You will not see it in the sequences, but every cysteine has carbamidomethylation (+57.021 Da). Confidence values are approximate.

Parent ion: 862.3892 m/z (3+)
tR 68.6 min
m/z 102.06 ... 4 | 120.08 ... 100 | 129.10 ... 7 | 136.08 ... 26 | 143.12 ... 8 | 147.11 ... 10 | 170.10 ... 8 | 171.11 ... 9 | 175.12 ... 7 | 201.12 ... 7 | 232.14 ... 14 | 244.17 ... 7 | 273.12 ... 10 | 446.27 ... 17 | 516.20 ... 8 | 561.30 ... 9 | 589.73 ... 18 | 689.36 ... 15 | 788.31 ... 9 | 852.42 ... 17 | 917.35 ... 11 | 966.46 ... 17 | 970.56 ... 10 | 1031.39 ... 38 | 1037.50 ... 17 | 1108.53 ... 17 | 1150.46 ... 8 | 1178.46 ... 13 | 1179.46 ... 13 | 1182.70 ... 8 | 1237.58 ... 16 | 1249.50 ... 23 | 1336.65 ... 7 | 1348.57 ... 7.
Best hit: (pyro)-QMREMEENFAVEAANYQDTIGR (prob. 0.99)
Elemental formula: C108H165N31O39S2
Bond coverage: 15 of 21
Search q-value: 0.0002
Precursor neutral mass: 2584.146 Da
What each peak is:
  102.06 imm(E)
  120.08 imm(F)
  136.08 imm(Y)
  143.12 int. AV-CO
  171.11 int. AV
  175.12 y1
  232.14 y2
  446.27 y4
  516.20 b8^2
  561.30 y5
  589.73 b9^2
  689.36 y6
  788.31 b6
  852.42 y7
  917.35 b7
  966.46 y8
  1031.39 b8
  1037.50 y9
  1108.53 y10
  1150.46 a9
  1178.46 b9
  1179.46 b9+i
  1237.58 y11
  1249.50 b10
  1336.65 y12
  1348.57 b11

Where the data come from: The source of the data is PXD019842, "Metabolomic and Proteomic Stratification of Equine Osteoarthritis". Species sampled: Equus caballus. Experimental condition: material: synovial fluid; extract: ProteoMiner depleted. The proteins underwent trypsin digestion. Note that the instrument was Q Exactive.